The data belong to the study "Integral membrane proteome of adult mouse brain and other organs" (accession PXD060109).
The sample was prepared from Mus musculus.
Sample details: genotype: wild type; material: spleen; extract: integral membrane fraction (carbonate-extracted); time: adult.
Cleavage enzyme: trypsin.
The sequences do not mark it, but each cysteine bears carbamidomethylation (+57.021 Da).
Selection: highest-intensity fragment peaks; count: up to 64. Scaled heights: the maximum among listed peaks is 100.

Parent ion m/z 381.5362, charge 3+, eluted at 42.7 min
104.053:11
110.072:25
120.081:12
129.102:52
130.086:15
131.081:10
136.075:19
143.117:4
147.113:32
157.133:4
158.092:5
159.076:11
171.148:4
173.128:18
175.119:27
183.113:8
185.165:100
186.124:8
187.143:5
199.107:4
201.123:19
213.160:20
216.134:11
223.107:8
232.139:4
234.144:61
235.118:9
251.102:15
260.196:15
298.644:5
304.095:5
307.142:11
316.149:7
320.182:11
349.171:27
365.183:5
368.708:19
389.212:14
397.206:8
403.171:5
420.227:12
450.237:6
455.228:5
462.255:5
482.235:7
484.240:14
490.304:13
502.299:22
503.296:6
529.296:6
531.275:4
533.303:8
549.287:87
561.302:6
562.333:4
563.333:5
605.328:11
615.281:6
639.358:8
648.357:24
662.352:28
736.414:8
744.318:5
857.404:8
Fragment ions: 175.119 -> y1 +R, 389.212 -> y3 +VD, 502.299 -> y4 +L, 639.358 -> y5 +H, 320.182 -> y5++, 736.414 -> y6 +P, 368.708 -> y6++, 450.237 -> y7++ +Y, 158.092 -> y1-NH3, 216.134 -> a2, 110.072 -> imm H, 136.075 -> imm Y
Call: KDYPHLVDR (99%)
Mods: none | Mass error: -1.1 ppm | Bond coverage: 6 of 8 | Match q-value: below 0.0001 | Protein: Dedicator of cytokinesis protein 2 (Dock2, Q8C3J5) | Protein's organism: Mus musculus | Order not shown by the fragments: K1-D2, V7-D8
Likely interfering peptide: TGKLEMSYSK (3+, m/z 381.86): 147.113 -> y1, 159.076 -> b2, 234.144 -> y2, 397.206 -> y3, 484.240 -> y4, 529.296 -> b5, 615.281 -> y5, 744.318 -> y6, 857.404 -> y7